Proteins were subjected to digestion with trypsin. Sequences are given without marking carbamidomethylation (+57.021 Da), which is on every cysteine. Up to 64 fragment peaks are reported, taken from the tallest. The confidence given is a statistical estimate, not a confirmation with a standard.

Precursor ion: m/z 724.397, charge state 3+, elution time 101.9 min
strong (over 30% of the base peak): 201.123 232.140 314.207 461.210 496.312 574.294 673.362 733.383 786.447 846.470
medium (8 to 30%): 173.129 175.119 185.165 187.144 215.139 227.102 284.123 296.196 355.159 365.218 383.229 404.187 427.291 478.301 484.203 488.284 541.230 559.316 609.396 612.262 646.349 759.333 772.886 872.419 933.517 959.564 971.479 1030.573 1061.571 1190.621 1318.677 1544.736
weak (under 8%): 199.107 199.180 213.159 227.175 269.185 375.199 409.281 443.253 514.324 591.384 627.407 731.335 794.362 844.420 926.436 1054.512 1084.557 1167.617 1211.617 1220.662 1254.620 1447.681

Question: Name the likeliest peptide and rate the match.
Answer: SILLSIPEGAEGAFLVIGGDGR
Conf.: confident

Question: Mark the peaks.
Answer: 173.129 [a2], 175.119 [y1], 185.165 [internal-LV-CO], 199.107 [internal-PE-CO], 199.180 [internal-IL-CO], 201.123 [b2], 213.159 [internal-LV], 227.102 [internal-PE], 227.175 [internal-IL], 232.140 [y2], 284.123 [internal-PEG], 296.196 [b3-H2O], 314.207 [b3], 355.159 [internal-PEGA], 404.187 [y4], 409.281 [b4-H2O], 427.291 [b4], 461.210 [y5], 484.203 [internal-PEGAE], 496.312 [b5-H2O], 514.324 [b5], 574.294 [y6], 609.396 [b6-H2O], 627.407 [b6], 673.362 [y7], 772.886 [y16++], 786.447 [y8], 933.517 [y9], 1061.571 [y11], 1167.617 [b12], 1190.621 [y12], 1220.662 [b13-H2O], 1318.677 [y14]

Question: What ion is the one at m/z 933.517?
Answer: m/z 933.517 is assigned as y9, that is, the last 9 residues (FLVIGGDGR), charge 1+.